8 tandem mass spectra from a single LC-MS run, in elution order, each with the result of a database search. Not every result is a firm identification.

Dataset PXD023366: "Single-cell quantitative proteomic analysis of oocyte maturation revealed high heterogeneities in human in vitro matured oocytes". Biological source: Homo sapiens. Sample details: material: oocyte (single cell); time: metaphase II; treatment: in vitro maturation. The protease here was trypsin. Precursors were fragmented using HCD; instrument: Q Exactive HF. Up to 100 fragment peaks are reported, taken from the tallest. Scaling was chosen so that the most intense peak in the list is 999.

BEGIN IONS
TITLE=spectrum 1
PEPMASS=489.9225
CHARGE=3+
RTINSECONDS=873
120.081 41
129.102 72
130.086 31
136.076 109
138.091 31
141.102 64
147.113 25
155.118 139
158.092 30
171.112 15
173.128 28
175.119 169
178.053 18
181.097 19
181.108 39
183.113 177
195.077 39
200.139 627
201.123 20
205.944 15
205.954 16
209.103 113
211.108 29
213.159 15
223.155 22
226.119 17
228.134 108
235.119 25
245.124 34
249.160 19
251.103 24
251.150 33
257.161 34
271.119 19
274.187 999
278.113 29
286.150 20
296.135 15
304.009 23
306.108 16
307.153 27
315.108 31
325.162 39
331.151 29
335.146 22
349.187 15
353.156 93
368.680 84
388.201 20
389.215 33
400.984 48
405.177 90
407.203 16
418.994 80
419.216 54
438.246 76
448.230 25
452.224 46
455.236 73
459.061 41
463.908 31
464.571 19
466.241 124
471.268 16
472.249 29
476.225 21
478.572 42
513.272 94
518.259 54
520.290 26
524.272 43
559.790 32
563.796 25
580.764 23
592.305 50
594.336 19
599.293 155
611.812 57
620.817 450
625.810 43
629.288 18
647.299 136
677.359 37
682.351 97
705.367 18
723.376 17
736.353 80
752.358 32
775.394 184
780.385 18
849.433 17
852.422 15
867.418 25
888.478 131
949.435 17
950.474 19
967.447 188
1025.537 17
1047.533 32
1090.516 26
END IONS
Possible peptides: {"NLGGTHLKEEDVR": "firm, 99%"}
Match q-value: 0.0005
Identified fragments: y1 = 175.12 | y2 = 274.19 | y3 = 389.22 | y4 = 518.26 | y5 = 647.30 | y6 = 775.39 | y6++ = 388.20 | y7 = 888.48 | y8 = 1025.54 | y8++ = 513.27 | y9++ = 563.80 | y10++ = 592.31 | y11++ = 620.82 | y12++ = 677.36 | b2 = 228.13 | y1-NH3 = 158.09 | y5-H2O = 629.29 | y11-H2O++ = 611.81 | b2-NH3 = 211.11 | a2 = 200.14 | a3 = 257.16 | int LG = 171.11 | int HL-CO = 223.16 | int HL = 251.15 | int GTH = 296.14 | int GGTH = 353.16

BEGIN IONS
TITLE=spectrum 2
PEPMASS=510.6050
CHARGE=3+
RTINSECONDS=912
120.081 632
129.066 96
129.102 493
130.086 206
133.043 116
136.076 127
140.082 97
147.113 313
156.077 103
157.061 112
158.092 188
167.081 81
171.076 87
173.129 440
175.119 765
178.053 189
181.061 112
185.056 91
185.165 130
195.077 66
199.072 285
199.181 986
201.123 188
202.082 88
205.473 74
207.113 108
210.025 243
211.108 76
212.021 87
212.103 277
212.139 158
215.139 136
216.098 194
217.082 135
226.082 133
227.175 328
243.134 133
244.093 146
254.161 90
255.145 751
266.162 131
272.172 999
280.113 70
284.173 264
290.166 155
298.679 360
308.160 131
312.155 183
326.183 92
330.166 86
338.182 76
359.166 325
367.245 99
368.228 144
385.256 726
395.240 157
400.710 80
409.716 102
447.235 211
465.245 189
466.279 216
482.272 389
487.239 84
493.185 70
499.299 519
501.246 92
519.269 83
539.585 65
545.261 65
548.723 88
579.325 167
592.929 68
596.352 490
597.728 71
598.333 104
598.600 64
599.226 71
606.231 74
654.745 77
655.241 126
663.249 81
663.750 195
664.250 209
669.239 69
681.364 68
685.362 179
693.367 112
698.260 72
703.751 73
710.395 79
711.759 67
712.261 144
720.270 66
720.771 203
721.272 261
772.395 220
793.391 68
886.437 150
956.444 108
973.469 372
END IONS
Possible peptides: {"LLESISNSSSNIHK via the M+1 peak": "firm, 99%"}
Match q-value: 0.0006
Identified fragments: y1 = 147.11 | y2 = 284.17 | y5 = 598.33 | y6 = 685.36 | y7 = 772.40 | y8 = 886.44 | y9 = 973.47 | y9++ = 487.24 | b2 = 227.18 | y1-H2O = 129.10 | y1-NH3 = 130.09 | y2-H2O = 266.16 | y9-NH3 = 956.44 | a2 = 199.18

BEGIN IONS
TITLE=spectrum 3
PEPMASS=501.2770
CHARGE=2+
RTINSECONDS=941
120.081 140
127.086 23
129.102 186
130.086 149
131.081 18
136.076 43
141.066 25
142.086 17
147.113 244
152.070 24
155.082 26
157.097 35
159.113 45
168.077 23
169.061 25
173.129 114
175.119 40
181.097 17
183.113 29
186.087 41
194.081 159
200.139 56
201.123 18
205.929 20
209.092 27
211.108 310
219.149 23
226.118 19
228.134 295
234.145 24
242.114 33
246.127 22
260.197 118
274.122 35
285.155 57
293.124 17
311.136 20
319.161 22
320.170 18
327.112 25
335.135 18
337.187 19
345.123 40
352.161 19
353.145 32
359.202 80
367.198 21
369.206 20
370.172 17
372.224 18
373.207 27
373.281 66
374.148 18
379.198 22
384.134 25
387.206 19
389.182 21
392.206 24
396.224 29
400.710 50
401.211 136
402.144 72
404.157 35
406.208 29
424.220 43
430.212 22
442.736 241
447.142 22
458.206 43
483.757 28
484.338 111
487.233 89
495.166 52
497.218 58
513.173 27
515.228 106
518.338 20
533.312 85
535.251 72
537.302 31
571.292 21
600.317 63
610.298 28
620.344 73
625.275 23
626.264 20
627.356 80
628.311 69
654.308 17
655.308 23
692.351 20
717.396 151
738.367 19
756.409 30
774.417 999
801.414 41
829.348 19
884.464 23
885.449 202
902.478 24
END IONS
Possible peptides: {"VQGPSC[Carbamidomethyl]ILK": "firm, 99%"}
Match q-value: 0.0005
Identified fragments: y1 = 147.11 | y2 = 260.20 | y3 = 373.28 | y4 = 533.31 | y5 = 620.34 | y6 = 717.40 | y6++ = 359.20 | y7 = 774.42 | y8 = 902.48 | b2 = 228.13 | b3 = 285.16 | y1-H2O = 129.10 | y1-NH3 = 130.09 | y7-H2O = 756.41 | y7-NH3++ = 379.20 | y8-H2O = 884.46 | y8-NH3 = 885.45 | y8-H2O++ = 442.74 | b2-NH3 = 211.11 | a2 = 200.14 | int GP-CO = 127.09 | int GP = 155.08 | int QG = 186.09 | int GPS = 242.11 | int C[Carbamidomethyl]I-CO = 246.13 | int C[Carbamidomethyl]I = 274.12 | int PSC[Carbamidomethyl]-H2O = 327.11 | int PSC[Carbamidomethyl] = 345.12 | int QGPS = 370.17 | int C[Carbamidomethyl]IL = 387.21 | int GPSC[Carbamidomethyl] = 402.14 | int PSC[Carbamidomethyl]I = 458.21 | int PSC[Carbamidomethyl]IL = 571.29

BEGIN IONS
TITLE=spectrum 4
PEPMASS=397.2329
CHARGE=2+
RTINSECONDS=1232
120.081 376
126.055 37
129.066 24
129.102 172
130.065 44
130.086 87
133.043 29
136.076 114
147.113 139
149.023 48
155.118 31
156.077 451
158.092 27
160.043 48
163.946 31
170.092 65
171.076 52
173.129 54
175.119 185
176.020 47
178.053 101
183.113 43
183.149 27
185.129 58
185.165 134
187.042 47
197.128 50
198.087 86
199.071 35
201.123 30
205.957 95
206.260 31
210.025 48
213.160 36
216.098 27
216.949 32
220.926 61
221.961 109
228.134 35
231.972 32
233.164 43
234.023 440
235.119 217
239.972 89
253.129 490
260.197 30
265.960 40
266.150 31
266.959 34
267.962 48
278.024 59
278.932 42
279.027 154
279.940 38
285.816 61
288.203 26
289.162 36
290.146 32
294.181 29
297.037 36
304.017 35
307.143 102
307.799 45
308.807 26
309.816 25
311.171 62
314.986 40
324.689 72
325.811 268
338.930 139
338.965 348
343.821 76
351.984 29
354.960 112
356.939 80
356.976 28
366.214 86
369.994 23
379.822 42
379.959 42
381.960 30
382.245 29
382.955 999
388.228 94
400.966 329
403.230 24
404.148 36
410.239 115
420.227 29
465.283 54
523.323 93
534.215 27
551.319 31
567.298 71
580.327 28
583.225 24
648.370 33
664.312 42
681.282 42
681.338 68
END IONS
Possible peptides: {"QSLVLPH": "firm, 98%"}
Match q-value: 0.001
Identified fragments: y1 = 156.08 | y2 = 253.13 | y3 = 366.21 | y4 = 465.28 | b2 = 216.10 | y2-H2O = 235.12 | b2-H2O = 198.09 | b2-NH3 = 199.07 | b3-H2O = 311.17 | b4-H2O = 410.24 | b5-H2O = 523.32 | precursor-H2O++ = 388.23

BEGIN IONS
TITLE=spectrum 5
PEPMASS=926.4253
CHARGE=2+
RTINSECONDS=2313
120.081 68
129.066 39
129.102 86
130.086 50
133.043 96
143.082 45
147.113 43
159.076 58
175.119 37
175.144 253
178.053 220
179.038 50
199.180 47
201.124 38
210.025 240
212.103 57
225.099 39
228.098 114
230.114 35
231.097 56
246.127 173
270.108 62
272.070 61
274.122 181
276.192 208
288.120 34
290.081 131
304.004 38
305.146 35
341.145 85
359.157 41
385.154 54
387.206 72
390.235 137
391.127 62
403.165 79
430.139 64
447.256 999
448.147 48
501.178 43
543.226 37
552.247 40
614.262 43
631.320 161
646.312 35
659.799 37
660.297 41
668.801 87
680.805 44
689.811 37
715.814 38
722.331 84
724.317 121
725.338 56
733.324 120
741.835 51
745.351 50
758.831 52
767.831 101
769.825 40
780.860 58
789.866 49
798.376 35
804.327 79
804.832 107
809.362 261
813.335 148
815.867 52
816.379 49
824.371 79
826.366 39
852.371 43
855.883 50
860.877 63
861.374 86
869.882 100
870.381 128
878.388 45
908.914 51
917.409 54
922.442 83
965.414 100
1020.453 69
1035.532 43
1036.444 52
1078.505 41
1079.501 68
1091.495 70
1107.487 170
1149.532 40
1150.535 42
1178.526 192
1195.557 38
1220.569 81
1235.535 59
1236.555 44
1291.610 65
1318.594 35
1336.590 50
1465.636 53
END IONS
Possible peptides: {"PDSNFAERSEEQ[Deamidated]VSGAK": "speculative, 35%"}
Identified fragments: y1 = 147.11 | y11 = 1220.57 | y12 = 1291.61 | y12++ = 646.31 | b8 = 917.41 | y1-H2O = 129.10 | y1-NH3 = 130.09 | y2-NH3 = 201.12 | b5-H2O = 543.23 | b6-H2O = 614.26 | immonium F = 120.08

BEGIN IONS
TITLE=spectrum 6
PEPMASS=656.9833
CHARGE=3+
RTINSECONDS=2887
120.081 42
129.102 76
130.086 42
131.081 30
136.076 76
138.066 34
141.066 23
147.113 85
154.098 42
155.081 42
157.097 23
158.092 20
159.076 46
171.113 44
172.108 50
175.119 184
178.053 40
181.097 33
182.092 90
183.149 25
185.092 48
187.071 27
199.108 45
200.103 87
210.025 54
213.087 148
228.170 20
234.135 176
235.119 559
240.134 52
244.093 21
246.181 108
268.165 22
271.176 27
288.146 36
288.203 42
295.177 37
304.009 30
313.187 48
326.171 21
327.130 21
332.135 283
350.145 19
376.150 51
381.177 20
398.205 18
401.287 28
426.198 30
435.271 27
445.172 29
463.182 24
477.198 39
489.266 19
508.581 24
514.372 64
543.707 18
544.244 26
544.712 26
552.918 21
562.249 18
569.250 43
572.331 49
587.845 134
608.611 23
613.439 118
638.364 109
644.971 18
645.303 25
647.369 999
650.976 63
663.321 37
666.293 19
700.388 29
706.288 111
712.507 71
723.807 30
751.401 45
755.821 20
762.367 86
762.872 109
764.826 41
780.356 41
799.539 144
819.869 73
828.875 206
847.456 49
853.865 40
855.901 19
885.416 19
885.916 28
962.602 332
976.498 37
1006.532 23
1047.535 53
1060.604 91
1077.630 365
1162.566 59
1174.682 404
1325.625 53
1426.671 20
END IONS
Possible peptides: {"QAIPLDENEGIYVQDVK plus a potassium ion in place of a proton (+37.956 Da), site not determined": "good, 90%"}
Identified fragments: y1 = 147.11 | y2 = 246.18 | y4 = 489.27 | y6 = 751.40 | y11++ = 666.29 | y12++ = 723.81 | y13++ = 780.36 | y14++ = 828.88 | y14+++ = 552.92 | y15++ = 885.42 | b2 = 200.10 | b3 = 313.19 | y1-H2O = 129.10 | y1-NH3 = 130.09 | y2-H2O = 228.17 | y7-NH3 = 847.46 | y14-H2O++ = 819.87 | b2-H2O = 182.09 | b3-H2O = 295.18 | a2 = 172.11 | precursor-H2O+++ = 650.98 | immonium Y = 136.08 | y15++ isotope = 885.92

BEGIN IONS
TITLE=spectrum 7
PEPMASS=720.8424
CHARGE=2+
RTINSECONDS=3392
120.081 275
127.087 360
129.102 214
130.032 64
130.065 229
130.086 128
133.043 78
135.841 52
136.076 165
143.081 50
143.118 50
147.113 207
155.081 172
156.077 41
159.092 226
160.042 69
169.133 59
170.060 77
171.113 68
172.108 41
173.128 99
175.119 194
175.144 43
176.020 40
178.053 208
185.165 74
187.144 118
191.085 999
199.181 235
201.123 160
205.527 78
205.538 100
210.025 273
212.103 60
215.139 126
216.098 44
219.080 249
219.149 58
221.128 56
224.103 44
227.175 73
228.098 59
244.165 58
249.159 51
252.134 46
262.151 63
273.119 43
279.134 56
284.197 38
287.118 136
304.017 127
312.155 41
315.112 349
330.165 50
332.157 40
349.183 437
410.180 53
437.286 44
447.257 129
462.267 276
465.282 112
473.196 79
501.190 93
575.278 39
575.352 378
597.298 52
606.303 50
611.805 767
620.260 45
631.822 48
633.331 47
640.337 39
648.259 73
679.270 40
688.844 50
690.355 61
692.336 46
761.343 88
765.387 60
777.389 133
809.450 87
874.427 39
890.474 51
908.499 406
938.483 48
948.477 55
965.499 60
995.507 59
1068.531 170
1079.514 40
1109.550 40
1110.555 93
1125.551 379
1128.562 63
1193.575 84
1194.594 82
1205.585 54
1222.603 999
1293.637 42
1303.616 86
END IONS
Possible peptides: {"M[Oxidation]APGC[Carbamidomethyl]WFLISSR": "firm, 99%"}
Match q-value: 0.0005
Identified fragments: y1 = 175.12 | y2 = 262.15 | y3 = 349.18 | y4 = 462.27 | y5 = 575.35 | y7 = 908.50 | y8 = 1068.53 | y9 = 1125.55 | y10 = 1222.60 | y10++ = 611.81 | y11 = 1293.64 | b2 = 219.08 | y3-NH3 = 332.16 | y10-NH3 = 1205.59 | b2-CH4SO = 155.08 | b3-CH4SO = 252.13 | a2 = 191.09 | precursor-CH4SO++ = 688.84 | int IS-CO = 173.13 | int LI-CO = 199.18 | int IS = 201.12 | int LI = 227.18 | int PGC[Carbamidomethyl] = 315.11 | int PGC[Carbamidomethyl]W = 501.19 | int PGC[Carbamidomethyl]WF = 648.26 | int PGC[Carbamidomethyl]WFL = 761.34 | immonium F = 120.08 | immonium C(cam) = 133.04 | immonium W = 159.09

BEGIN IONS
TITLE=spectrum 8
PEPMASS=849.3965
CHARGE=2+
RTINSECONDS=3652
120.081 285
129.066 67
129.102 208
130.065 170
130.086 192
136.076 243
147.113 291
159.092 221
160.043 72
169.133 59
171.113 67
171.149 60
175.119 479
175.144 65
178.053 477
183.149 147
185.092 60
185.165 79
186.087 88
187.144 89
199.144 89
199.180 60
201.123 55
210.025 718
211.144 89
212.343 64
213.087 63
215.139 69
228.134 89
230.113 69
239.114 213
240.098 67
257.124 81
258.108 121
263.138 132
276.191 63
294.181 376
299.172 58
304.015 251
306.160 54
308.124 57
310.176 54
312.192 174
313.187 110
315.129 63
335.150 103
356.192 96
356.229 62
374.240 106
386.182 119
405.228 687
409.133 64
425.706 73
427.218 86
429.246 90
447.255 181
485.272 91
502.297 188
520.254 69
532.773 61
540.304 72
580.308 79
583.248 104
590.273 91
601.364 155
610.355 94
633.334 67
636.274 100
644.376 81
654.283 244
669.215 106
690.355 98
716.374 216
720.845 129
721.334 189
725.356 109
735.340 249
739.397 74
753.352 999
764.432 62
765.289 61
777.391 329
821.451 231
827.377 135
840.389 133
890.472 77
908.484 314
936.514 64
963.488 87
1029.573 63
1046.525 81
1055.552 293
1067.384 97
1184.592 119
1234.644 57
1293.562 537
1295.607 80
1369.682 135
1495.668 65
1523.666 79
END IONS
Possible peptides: {"GAEEMETVIPVDVMR with a sodium ion in place of a proton (+21.982 Da) (unlocalised)": "good, 90%"}
Identified fragments: y1 = 175.12 | y2 = 306.16 | y3 = 405.23 | y4 = 520.25 | y6 = 716.37 | y9 = 1029.57 | y12++ = 720.85 | b2 = 129.07 | b3 = 258.11 | b4 = 409.13 | b6 = 669.22 | b12 = 1293.56 | b14 = 1523.67 | b3-H2O = 240.10 | a3 = 230.11 | a14 = 1495.67 | precursor-H2O++ = 840.39